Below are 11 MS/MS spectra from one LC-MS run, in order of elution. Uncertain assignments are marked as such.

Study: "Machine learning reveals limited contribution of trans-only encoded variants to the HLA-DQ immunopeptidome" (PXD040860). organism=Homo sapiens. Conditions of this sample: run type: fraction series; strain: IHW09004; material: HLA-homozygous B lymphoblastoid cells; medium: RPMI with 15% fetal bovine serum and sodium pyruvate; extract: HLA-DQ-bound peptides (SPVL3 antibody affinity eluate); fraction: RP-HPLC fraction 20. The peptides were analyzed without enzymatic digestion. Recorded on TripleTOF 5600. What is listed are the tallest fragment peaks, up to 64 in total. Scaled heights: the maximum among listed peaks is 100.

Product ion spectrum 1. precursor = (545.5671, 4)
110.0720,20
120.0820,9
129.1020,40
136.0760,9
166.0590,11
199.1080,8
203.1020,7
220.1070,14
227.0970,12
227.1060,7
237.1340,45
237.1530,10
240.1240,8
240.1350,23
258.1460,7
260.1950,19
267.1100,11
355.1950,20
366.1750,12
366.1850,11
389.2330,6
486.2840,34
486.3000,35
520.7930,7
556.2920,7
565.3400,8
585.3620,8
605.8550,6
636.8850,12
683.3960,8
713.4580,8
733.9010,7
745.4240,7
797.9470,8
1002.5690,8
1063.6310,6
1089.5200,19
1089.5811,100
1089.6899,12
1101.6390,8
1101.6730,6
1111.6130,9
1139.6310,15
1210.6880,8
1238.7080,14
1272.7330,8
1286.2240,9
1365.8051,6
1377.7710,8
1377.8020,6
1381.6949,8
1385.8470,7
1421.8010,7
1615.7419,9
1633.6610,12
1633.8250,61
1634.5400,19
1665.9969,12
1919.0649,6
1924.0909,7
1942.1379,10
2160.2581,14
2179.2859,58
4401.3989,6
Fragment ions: y2 at 260.1950, y3 at 389.2330, y4 at 486.3000, y5 at 585.3620, y6 at 713.4580, b2 at 237.1340, b3 at 366.1750, b9 at 1139.6310, b10 at 1238.7080, b12^2 at 733.9010, b13^2 at 797.9470, b14^3 at 565.3400, b17^3 at 683.3960, PEK internal at 355.1950, immonium H at 110.0720, immonium Y at 136.0760
Sequence: VHEVKLRNYVVEKVPEKL, 99%

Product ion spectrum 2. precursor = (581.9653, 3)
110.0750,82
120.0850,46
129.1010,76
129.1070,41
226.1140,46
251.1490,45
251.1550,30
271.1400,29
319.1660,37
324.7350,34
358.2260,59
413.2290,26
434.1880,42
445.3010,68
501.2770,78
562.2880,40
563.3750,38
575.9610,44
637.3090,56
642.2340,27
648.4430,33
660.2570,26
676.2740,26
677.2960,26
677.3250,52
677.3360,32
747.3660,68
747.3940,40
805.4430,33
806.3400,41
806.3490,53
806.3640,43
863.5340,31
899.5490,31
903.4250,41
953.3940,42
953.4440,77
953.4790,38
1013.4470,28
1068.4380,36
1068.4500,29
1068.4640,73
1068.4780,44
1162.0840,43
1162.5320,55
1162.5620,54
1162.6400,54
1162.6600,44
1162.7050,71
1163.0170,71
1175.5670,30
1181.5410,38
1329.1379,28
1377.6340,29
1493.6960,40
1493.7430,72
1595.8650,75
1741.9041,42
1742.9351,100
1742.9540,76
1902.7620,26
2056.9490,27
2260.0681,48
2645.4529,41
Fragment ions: y3 at 319.1660, y4 at 434.1880, y5 at 562.2880, y7 at 806.3490, y9 at 1068.4500, y10 at 1181.5410, y13 at 1493.7430, y13^2 at 747.3660, b2 at 251.1490, b5 at 563.3750, y1-18 at 129.1010, parent-18^3 at 575.9610
Sequence: HLKALLDFEDKDGDK, 99%

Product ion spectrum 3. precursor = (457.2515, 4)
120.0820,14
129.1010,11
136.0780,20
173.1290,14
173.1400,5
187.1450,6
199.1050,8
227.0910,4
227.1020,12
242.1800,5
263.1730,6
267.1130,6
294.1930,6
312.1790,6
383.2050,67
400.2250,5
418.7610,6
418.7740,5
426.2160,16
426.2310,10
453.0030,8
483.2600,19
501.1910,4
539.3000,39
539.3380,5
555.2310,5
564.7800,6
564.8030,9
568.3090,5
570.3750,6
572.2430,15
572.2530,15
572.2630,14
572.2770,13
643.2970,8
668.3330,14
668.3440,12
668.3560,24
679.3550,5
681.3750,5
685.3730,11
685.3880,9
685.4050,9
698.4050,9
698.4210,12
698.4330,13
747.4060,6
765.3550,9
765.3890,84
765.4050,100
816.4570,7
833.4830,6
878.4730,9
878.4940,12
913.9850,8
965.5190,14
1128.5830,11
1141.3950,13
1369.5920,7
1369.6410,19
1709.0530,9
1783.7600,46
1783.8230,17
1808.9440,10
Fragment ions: y2 at 312.1790, y3 at 426.2160, y4 at 539.3000, y5 at 668.3440, y6 at 765.4050, y6^2 at 383.2050, y7 at 878.4940, y8 at 965.5190, y8^2 at 483.2600, y9 at 1128.5830, y9^2 at 564.8030, b6 at 698.4210, parent-17^4 at 453.0030, immonium Y at 136.0780
Sequence: LKTLNQYSIPEINHR, 99%

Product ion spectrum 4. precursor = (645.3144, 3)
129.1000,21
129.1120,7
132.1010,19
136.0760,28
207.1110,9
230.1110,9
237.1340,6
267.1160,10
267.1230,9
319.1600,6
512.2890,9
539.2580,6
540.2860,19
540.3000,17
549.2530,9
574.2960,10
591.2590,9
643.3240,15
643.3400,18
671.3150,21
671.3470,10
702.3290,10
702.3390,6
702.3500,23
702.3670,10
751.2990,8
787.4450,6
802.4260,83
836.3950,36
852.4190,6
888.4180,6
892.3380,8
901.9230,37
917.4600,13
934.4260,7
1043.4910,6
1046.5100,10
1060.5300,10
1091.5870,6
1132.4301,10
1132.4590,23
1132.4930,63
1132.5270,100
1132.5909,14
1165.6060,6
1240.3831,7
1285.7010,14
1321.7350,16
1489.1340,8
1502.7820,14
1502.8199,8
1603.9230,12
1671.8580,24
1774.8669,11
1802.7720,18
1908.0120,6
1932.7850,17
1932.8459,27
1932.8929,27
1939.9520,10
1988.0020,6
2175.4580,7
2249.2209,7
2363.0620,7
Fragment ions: y1 at 132.1010, y7 at 802.4260, y8 at 917.4600, y9 at 1046.5100, b5 at 574.2960, b6 at 702.3500, b7 at 888.4180, b9 at 1132.4930, b14^2 at 836.3950, b15^2 at 901.9230, PRTQG internal at 540.2860, immonium R at 129.1120
Sequence: NTRTTQWEDPRTQGMI, 90%

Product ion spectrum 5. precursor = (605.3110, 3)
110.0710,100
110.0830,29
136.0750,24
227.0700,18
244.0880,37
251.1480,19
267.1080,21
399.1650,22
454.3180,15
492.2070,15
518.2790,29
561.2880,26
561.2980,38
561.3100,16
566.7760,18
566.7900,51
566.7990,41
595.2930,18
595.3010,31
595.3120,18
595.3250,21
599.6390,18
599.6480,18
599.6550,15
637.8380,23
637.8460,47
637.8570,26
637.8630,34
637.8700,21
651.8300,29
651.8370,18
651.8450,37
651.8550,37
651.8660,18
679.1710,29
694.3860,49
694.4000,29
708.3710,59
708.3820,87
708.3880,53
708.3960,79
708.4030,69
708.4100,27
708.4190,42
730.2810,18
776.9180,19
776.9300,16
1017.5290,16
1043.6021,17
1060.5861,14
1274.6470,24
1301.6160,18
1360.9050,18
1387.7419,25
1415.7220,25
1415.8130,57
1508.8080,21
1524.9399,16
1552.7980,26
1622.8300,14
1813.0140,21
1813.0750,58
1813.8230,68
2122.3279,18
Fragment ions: y3 at 399.1650, b4 at 454.3180, b8 at 1017.5290, b9^2 at 566.7900, b10^2 at 595.3010, b11^2 at 651.8450, b12^2 at 708.3880, b13 at 1552.7980, b13^2 at 776.9180, y2-18 at 244.0880, b6-17 at 708.4190, parent-17^3 at 599.6390, immonium H at 110.0710, immonium Y at 136.0750
Sequence: RALIRDYEDGILHEN, 99%

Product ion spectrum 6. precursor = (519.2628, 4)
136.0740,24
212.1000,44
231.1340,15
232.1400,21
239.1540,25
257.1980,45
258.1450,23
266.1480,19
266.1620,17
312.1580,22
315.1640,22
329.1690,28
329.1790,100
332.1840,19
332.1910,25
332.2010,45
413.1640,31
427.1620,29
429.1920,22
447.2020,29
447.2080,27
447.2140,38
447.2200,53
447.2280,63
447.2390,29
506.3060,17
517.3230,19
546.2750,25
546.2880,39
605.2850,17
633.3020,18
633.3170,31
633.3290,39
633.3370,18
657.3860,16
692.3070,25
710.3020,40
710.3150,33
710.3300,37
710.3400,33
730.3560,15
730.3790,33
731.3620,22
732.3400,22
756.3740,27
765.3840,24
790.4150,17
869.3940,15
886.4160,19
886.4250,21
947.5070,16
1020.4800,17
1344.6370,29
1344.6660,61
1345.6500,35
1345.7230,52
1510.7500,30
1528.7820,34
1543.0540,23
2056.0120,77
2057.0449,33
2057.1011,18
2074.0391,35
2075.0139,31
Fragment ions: y3 at 332.1910, y4 at 447.2200, y5 at 546.2880, y6 at 633.3170, y7 at 730.3790, b4 at 413.1640, b6 at 732.3400, b7 at 869.3940, b11 at 1344.6660, b13 at 1528.7820, y2-17 at 258.1450, y3-17 at 315.1640, b13-18 at 1510.7500, b13-17^2 at 756.3740, parent at 2074.0391, immonium Y at 136.0740
Sequence: (pyro)-QSVDYRHKFSLPSVDGQK, 90%

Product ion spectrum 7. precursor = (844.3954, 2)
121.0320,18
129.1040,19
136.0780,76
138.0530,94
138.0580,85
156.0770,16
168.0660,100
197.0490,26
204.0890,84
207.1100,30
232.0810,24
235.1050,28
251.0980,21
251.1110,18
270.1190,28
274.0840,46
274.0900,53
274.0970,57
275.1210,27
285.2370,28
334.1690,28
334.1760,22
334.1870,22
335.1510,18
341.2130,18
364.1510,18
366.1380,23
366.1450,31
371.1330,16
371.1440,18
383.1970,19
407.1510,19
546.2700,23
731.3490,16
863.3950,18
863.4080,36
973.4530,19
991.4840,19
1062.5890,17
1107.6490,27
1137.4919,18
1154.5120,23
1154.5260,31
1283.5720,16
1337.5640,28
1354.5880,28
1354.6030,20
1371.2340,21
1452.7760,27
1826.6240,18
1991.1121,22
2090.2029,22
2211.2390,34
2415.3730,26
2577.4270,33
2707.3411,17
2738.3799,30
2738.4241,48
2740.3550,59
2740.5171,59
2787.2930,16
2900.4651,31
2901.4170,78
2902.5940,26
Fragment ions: y1 at 156.0770, y2 at 270.1190, y3 at 383.1970, y4 at 546.2700, y7 at 863.3950, y9 at 1154.5120, y10 at 1283.5720, y11 at 1354.5880, b3 at 334.1760, y6-17 at 731.3490, y8-18 at 973.4530, y9-17 at 1137.4919, y11-17 at 1337.5640, immonium Y at 136.0780
Sequence: GIYAEYQDTTYINH, 99%

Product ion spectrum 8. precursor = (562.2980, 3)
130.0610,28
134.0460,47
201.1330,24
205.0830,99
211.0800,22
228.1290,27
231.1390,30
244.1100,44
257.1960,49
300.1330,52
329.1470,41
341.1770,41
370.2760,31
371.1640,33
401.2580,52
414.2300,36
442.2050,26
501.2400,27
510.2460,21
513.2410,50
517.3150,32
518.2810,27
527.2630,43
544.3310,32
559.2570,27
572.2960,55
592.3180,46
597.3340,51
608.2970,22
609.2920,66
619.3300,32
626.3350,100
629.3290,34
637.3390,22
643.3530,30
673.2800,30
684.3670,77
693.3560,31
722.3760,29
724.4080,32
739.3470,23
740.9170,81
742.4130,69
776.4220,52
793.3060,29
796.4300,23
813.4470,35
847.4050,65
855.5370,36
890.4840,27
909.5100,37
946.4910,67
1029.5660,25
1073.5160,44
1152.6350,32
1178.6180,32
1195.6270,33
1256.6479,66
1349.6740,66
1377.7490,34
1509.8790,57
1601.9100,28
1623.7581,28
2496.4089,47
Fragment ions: y1 at 134.0460, y2 at 205.0830, y9 at 946.4910, b5 at 527.2630, b6 at 626.3350, b8 at 796.4300, b9 at 909.5100, b11 at 1152.6350, b13^2 at 684.3670, b14^2 at 740.9170, b15^2 at 776.4220, b6-17 at 609.2920, b7-17 at 722.3760, NGQ internal at 300.1330
Sequence: INGQNVIGLKDSQIAD, 99%

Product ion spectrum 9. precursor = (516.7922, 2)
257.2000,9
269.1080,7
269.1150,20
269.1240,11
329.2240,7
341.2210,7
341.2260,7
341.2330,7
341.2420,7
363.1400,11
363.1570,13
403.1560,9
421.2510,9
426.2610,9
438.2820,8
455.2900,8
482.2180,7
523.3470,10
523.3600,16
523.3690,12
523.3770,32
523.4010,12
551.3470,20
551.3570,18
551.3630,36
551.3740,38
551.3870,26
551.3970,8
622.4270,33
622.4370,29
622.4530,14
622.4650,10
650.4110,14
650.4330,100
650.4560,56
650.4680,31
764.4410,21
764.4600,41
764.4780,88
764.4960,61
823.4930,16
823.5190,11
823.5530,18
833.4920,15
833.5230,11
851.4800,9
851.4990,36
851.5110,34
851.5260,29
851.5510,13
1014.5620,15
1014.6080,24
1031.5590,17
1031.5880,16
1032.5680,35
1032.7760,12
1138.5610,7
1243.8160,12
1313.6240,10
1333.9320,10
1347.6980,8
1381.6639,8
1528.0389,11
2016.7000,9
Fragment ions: y2 at 269.1150, y4 at 482.2180, b3 at 341.2330, b4 at 438.2820, b5 at 551.3630, b6 at 650.4330, b7 at 764.4780, b8 at 851.5110, b8^2 at 426.2610, b4-17 at 421.2510, b8-18 at 833.4920, a5 at 523.3690, a6 at 622.4370, a8 at 823.5190
Sequence: ARLPLVNSY, 95%

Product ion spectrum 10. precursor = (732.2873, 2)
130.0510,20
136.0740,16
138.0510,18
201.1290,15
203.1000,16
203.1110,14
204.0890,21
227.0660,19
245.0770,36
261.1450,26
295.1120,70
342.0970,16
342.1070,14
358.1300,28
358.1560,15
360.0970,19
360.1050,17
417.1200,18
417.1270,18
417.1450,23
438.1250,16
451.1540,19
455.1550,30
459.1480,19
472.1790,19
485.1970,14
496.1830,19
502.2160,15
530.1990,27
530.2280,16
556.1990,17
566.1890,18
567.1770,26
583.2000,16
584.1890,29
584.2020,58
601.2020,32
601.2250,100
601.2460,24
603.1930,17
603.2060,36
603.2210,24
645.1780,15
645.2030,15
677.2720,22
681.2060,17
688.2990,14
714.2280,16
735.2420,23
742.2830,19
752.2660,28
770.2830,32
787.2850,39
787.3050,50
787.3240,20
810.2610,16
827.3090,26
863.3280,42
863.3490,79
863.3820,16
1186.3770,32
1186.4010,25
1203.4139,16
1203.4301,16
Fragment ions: y2 at 261.1450, y6 at 677.2720, y7 at 863.3490, b3 at 358.1300, b4 at 472.1790, b5 at 601.2250, b6 at 787.3050, b10 at 1203.4139, y1-18 at 130.0510, y3-18 at 358.1560, b4-17 at 455.1550, b5-18 at 583.2000, b5-17 at 584.1890, b6-17 at 770.2830, b7-17 at 827.3090, b10-17 at 1186.4010, DED-18 internal at 342.0970, DED internal at 360.1050, GDED internal at 417.1270
Sequence: DNQNEWGDEDLE, 90%

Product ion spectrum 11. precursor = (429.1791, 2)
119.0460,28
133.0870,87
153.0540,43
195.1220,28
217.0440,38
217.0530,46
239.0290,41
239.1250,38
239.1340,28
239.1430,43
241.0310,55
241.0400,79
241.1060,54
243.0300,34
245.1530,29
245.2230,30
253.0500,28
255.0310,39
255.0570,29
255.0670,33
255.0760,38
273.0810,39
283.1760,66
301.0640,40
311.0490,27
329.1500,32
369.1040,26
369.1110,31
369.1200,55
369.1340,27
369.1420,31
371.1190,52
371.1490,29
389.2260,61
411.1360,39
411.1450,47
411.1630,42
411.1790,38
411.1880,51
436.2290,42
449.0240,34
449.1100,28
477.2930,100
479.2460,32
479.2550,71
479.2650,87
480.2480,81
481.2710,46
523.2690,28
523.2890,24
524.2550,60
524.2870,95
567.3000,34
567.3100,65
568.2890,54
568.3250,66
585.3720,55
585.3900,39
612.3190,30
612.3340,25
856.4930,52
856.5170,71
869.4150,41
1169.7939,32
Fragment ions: none
Sequence: no confident match